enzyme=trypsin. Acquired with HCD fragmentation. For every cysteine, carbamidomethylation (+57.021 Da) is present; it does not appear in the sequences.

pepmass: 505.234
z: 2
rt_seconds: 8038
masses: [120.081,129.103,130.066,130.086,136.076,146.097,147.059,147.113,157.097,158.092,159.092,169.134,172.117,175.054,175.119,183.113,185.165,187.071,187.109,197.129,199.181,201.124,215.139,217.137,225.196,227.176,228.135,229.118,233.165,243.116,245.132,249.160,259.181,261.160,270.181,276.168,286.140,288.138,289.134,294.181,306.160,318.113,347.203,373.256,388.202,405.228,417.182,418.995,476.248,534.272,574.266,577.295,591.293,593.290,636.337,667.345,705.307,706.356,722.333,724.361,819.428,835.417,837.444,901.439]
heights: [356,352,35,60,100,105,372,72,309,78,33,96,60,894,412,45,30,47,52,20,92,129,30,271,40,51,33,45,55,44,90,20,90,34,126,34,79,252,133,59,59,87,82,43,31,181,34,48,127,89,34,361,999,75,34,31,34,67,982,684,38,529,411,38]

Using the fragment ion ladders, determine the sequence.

The precursor at m/z 505.234 with charge 2+ has a neutral mass of 1008.453 Da.

y series from the C-terminal end, starting value H2O + H+ (19.018):
y1 175.119: +156.101 = R
y2 306.160: +131.041 = M
y3 405.228: +99.068 = V
y4 534.272: +129.044 = E
y5 591.293: +57.021 = G
y6 722.333: +131.040 = M
y7 835.417: +113.084 = L/I
From the last y ion to the intact peptide (MH+): 174.04 = a stretch that the mass alone does not identify

The b ladder begins at 1.007 (a proton) and is read from the N-terminus:
b? 175.054: +174.047 = a gap consistent with S + S
b? 288.138: +113.084 = L/I

Together the steps give [174.047 Da]LMGEVMR, with each open stretch written as its mass. Leu and Ile weigh the same, so both are written L.

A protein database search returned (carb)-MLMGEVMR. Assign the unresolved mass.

174.047: (carb)-M, 174.046 by calculation
The whole peptide comes to 1008.455 Da, against 1008.453 measured.

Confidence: confident, 99%
Peak labels:
* 147.059 = a1
* 158.092 = y1-NH3
* 175.054 = b1
* 175.119 = y1
* 187.071 = int. GE
* 201.124 = int. EV-CO
* 217.137 = int. LM-CO
* 229.118 = int. EV
* 245.132 = int. LM
* 286.140 = int. GEV
* 288.138 = b2
* 289.134 = y2-NH3
* 306.160 = y2
* 318.113 = int. MGE
* 388.202 = y3-NH3
* 405.228 = y3
* 417.182 = int. MGEV
* 534.272 = y4
* 574.266 = y5-NH3
* 591.293 = y5
* 705.307 = y6-NH3
* 722.333 = y6
* 835.417 = y7